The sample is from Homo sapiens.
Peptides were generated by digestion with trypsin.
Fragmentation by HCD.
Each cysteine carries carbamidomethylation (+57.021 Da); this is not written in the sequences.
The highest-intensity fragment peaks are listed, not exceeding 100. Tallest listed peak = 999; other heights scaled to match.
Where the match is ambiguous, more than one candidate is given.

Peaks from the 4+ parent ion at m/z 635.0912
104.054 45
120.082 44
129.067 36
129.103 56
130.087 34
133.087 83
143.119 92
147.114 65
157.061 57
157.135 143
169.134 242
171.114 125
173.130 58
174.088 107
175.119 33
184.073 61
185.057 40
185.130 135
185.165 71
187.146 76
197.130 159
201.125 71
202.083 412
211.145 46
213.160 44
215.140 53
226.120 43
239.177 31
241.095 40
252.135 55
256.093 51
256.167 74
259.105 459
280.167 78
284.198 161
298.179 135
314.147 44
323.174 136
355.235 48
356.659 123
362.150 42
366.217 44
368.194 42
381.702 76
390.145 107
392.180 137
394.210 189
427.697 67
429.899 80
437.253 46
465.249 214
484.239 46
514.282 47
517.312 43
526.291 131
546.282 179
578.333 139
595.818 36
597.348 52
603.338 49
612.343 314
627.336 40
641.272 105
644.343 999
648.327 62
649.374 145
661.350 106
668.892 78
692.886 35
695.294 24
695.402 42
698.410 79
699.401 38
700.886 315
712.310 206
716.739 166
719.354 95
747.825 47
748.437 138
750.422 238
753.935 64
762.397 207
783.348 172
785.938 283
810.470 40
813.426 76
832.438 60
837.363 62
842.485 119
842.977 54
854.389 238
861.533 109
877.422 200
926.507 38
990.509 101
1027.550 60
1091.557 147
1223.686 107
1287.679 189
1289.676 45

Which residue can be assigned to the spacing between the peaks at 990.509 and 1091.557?
Here the gap is 101.048, a match for threonine (T) with its residue mass of 101.048.

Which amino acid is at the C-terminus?
K = lysine.

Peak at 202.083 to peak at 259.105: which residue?
The interval measures 57.022 and matches glycine (G), residue mass 57.021.

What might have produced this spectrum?
NSGMPPGAAAIAVLPVTLDTPM(+15.99)NRK, 99%

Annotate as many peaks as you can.
Imm-M (104.054), internal-GA (129.067), y1-H2O (129.103), y1-NH3 (130.087), internal-AV-CO (143.119), y1 (147.114), internal-AI-CO (157.135), internal-PV-CO (169.134), internal-AV (171.114), internal-VT-CO (173.130), a2 (174.088), b2-H2O (184.073), b2-NH3 (185.057), internal-AI (185.130), internal-VL-CO (185.165), internal-TL-CO (187.146), internal-PV (197.130), internal-VT (201.125), b2 (202.083), internal-LP (211.145), internal-VL (213.160), internal-TL (215.140), internal-PGA (226.120), b3-H2O (241.095), internal-PPG (252.135), internal-AAI (256.167), b3 (259.105), internal-PVT-H2O (280.167), internal-IAV (284.198), internal-PVT (298.179), internal-PPGA (323.174), internal-AIAV (355.235), a4 (362.150), internal-PGAAA (368.194), y6 2+ (381.702), b4 (390.145), internal-PPGAA (394.210), y11 3+ (429.899), internal-PPGAAA (465.249), y9-CH4SO 2+ (514.282), internal-PVTLD (526.291), y9 2+ (546.282), y10 2+ (595.818), y5-CH4SO (597.348), y11-CH4SO 2+ (612.343), internal-PVTLDT (627.336), b7 (641.272), y11 2+ (644.343), y5 (661.350), y12 2+ (700.886), b8 (712.310), y21 3+ (716.739), y13 2+ (750.422), y14-CH4SO 2+ (753.935), y6 (762.397), b9 (783.348), y14 2+ (785.938), y7-CH4SO (813.426), b10-NH3 (837.363), y15 2+ (842.485), b10 (854.389), y7 (877.422), y8-CH4SO (926.507), y8 (990.509), y9 (1091.557), y11-CH4SO (1223.686), y11 (1287.679)

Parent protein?
Dihydropteridine reductase (QDPR, P09417), residues 168 to 192.

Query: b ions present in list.
b2, b3, b4, b7, b8, b9 and b10.

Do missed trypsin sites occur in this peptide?
1 missed, following R24.

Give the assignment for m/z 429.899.
mz=429.899; ion=y11 3+; description=the last 11 residues (PVTLDTPMNRK), charge 3+